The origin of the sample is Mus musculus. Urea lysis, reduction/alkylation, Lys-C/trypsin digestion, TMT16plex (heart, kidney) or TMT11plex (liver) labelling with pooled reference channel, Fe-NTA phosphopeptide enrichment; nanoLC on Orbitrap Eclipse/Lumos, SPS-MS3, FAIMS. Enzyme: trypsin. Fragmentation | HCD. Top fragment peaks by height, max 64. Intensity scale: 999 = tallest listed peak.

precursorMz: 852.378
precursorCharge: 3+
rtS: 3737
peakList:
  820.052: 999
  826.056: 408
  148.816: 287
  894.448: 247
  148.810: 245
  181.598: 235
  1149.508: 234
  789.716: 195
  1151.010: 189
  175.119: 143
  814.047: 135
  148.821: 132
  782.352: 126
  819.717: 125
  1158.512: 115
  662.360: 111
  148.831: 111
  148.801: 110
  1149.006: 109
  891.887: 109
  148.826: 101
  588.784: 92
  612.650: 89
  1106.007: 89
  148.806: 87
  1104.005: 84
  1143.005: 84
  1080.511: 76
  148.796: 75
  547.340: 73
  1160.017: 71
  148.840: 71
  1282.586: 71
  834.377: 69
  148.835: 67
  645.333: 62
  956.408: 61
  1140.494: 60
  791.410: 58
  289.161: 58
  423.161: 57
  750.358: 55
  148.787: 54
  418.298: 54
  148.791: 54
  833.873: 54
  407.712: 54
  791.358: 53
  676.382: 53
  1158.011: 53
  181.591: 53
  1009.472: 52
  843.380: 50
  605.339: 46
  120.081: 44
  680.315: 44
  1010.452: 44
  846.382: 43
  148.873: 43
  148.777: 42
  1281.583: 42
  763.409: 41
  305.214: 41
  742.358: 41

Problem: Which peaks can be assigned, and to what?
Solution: 175.119 is y1 +R | 605.339 is y5 | 662.360 is y6 +G | 763.409 is y7 +T | 894.448 is y8 +M | 1009.472 is y9 +D | 1080.511 is y10 +A | 1281.583 is y12 +NS | 418.298 is b1 +[TMTpro]-L | 547.340 is b2 +E | 676.382 is b3 +E | 791.410 is b4 +D | 645.333 is y6-NH3 | 833.873 is y15-H3PO4(2+) | 588.784 is b7-H3PO4(2+) | 782.352 is b11-H3PO4(2+) | 819.717 is prec-H3PO4(3+) | 120.081 is imm F | 305.214 is cleaved tag | 834.377 is y15-H3PO4(2+)+i

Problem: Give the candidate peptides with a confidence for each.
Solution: [TMTpro]-LEEDRC[Carbamidomethyl]S[Phospho]NSADMTGPSFVR
Estimated probability: 0.98
Other contenders: -

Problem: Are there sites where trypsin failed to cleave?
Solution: 1, namely after R5.

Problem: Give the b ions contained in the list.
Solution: b1, b2, b3 and b4.